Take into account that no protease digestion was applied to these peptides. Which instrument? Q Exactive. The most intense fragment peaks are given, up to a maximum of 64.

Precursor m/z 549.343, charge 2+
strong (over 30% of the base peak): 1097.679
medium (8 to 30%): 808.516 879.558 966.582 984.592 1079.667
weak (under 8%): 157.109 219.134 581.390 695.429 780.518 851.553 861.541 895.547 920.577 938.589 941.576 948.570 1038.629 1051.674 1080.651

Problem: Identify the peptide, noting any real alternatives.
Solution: RPKAKGGLASL
Confidence in the match: 99%

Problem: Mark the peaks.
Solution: 219.13 [y_2]; 581.39 [b_5]; 695.43 [b_7]; 780.52 [a_8]; 808.52 [b_8]; 851.55 [a_9]; 861.54 [b_9-H2O]; 879.56 [b_9]; 938.59 [a_10]; 941.58 [y_10]; 948.57 [b_10-H2O]; 966.58 [b_10]; 1097.68 [p]

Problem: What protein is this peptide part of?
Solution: Transcription factor IIIB 90 kDa subunit (BRF1, Q92994), residues 336 to 346.